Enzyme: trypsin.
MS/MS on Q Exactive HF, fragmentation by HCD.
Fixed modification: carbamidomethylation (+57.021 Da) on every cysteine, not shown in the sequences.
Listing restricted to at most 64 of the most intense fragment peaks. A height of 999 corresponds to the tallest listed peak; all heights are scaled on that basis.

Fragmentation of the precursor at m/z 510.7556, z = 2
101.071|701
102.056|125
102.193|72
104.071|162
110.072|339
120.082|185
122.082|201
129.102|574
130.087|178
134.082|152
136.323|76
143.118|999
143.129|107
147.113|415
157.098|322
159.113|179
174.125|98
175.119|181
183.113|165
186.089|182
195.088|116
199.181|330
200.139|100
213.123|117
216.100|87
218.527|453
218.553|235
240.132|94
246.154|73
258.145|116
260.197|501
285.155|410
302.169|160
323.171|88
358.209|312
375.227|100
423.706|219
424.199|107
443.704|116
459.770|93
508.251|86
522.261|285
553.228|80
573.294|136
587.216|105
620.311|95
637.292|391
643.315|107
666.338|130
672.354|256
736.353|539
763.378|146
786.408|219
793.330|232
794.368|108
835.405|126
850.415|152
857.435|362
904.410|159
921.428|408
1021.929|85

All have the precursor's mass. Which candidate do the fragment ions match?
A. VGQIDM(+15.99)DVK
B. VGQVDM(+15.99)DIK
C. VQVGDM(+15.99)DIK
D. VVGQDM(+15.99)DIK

B, peptide VGQVDM(+15.99)DIK.

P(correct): 99%
Assignments:
* 147.113 = y1+
* 260.197 = y2+
* 375.227 = y3+
* 522.261 = y4+
* 637.292 = y5+
* 736.353 = y6+
* 921.428 = y8+
* 157.098 = b2+
* 285.155 = b3+
* 130.087 = y1-NH3+
* 672.354 = y6-CH4SO+
* 423.706 = y7-H2O++
* 424.199 = y7-NH3++
* 857.435 = y8-CH4SO+
* 904.410 = y8-NH3+
* 129.102 = a2+
* 101.071 = immonium Q